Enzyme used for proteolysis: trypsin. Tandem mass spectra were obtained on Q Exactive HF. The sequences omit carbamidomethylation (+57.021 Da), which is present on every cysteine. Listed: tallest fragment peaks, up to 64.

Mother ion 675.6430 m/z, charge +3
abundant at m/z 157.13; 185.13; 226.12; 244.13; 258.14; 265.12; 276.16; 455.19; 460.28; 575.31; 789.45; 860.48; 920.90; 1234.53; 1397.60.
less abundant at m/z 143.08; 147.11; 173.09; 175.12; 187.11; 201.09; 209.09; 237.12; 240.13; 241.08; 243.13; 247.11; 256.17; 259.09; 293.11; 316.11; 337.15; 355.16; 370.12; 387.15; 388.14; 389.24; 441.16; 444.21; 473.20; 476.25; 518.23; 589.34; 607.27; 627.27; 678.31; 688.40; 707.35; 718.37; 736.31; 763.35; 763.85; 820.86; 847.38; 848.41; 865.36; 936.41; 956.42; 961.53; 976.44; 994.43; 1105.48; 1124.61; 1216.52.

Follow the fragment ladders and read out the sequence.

The uncharged mass of the precursor at m/z 675.6430 (3+) is 2023.907 Da.

Take water plus a proton (19.018) as the start and read the y series from the C-terminus:
y1 147.11: +128.09 = K
y2 276.16: +129.05 = E
y3 389.24: +113.08 = L/I
y4 460.28: +71.04 = A
y6 718.37: +258.09 = maybe E + E
y8 976.44: +258.07 = maybe E + E
y9 1105.48: +129.04 = E
y10 1234.53: +129.05 = E
y11 1397.60: +163.07 = Y
Spacing between the final y ion and MH+: 627.31 = an unresolved gap

The b ions, taken from the N-terminus, build up from a proton (1.007):
b2 185.13: +184.12 = tentatively A + L/I, order unknown
b3 256.17: +71.04 = A

Joining the ladders at b 256.17 and y 1397.60: 372.15 = maybe W + W

That gives [184.12]A[372.15]YEE[258.07][258.09]ALEK; these steps do not settle the rest. L stands for leucine or isoleucine, which have the same mass.

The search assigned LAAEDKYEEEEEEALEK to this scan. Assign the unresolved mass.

LA weighs 184.121, for the gap of 184.12.
EDK weighs 372.164, for the gap of 372.15.
EE weighs 258.085, for the gap of 258.07.
EE weighs 258.085, for the gap of 258.09.
Its calculated mass is 2023.911 Da, and the precursor gives 2023.907.

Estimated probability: 99%
Interpreted peaks:
mz,ion
143.08,int(AA)
147.11,y1
157.13,a2
173.09,int(AE-28)
185.13,b2
201.09,int(AE)
241.08,int(EE-18)
243.13,int(LE)
244.13,int(DK)
256.17,b3
258.14,y2-18
259.09,int(EE)
265.12,int(YE-28)
276.16,y2
293.11,int(YE)
316.11,int(AED)
370.12,int(EEE-18)
387.15,int(AAED)
388.14,int(EEE)
389.24,y3
444.21,int(AEDK)
460.28,y4
718.37,y6
763.35,y12(2+)
763.85,y12(2+)+i
820.86,y13(2+)
920.90,y15(2+)
956.42,y16(2+)
976.44,y8
1105.48,y9
1216.52,y10-18
1234.53,y10
1397.60,y11